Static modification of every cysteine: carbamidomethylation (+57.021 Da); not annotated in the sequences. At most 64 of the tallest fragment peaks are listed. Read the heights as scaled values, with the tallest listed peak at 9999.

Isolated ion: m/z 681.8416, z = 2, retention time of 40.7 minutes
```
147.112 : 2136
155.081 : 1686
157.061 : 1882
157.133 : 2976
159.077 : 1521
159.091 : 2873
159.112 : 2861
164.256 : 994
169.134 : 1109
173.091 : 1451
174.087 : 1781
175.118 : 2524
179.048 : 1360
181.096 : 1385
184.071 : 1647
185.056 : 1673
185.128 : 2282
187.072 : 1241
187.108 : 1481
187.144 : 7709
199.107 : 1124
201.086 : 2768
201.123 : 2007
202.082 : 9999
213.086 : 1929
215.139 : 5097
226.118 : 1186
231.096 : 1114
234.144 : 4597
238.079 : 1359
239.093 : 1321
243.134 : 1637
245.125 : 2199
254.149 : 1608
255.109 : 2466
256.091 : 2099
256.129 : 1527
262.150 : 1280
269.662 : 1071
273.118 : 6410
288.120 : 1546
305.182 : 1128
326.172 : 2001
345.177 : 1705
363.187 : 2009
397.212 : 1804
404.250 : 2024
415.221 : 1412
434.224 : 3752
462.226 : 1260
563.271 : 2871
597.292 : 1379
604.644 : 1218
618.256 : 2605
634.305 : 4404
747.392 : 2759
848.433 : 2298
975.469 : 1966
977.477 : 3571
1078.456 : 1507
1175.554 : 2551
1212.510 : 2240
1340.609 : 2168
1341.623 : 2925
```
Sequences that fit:
#1 NSALETIAEAESK 0.99
Modified residues: none
Calculated mass: 1361.6674 Da
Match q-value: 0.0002
Protein: Superoxide dismutase (MMYC01_204721, A0A175W7X9)
Location: 75-87
Protein's organism: Madurella mycetomatis
Measured neutral mass: 1361.669 Da
Cleavage: one end was not made by the enzyme
Residues the ladder does not order: N1-S2
Assigned peaks:
```
147.112 : 2136 = y1
155.081 : 1686 = unknown
157.061 : 1882 = unknown
157.133 : 2976 = unknown
159.077 : 1521 = unknown
159.091 : 2873 = unknown
159.112 : 2861 = unknown
164.256 : 994 = unknown
169.134 : 1109 = unknown
173.091 : 1451 = unknown
174.087 : 1781 = a2
175.118 : 2524 = unknown
179.048 : 1360 = unknown
181.096 : 1385 = unknown
184.071 : 1647 = b2-H2O
185.056 : 1673 = b2-NH3
185.128 : 2282 = unknown
187.072 : 1241 = unknown
187.108 : 1481 = unknown
187.144 : 7709 = unknown
199.107 : 1124 = unknown
201.086 : 2768 = unknown
201.123 : 2007 = unknown
202.082 : 9999 = b2
213.086 : 1929 = unknown
215.139 : 5097 = unknown
226.118 : 1186 = unknown
231.096 : 1114 = unknown
234.144 : 4597 = y2
238.079 : 1359 = unknown
239.093 : 1321 = unknown
243.134 : 1637 = unknown
245.125 : 2199 = a3
254.149 : 1608 = unknown
255.109 : 2466 = b3-H2O
256.091 : 2099 = b3-NH3
256.129 : 1527 = unknown
262.150 : 1280 = unknown
269.662 : 1071 = unknown
273.118 : 6410 = b3
288.120 : 1546 = int(AES)
305.182 : 1128 = unknown
326.172 : 2001 = unknown
345.177 : 1705 = y3-H2O
363.187 : 2009 = y3
397.212 : 1804 = unknown
404.250 : 2024 = unknown
415.221 : 1412 = int(ALET)
434.224 : 3752 = y4
462.226 : 1260 = unknown
563.271 : 2871 = y5
597.292 : 1379 = unknown
604.644 : 1218 = unknown
618.256 : 2605 = unknown
634.305 : 4404 = y6
747.392 : 2759 = y7
848.433 : 2298 = y8
975.469 : 1966 = unknown
977.477 : 3571 = y9
1078.456 : 1507 = unknown
1175.554 : 2551 = unknown
1212.510 : 2240 = unknown
1340.609 : 2168 = unknown
1341.623 : 2925 = unknown
```

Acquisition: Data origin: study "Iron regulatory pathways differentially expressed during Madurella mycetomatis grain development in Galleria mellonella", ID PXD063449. The material is from Madurella mycetomatis. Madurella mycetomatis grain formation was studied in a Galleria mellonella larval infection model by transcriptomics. The sample: strain: MM55; material: mycelia; treatment: iron limitation; time: 7 days; medium: iron-deplete yeast nitrogen base with glucose and glutamine, pH 6.5; extract: SDS lysate, FASP tryptic digest. Protease for the digest: trypsin. Instrument: Q Exactive, HCD.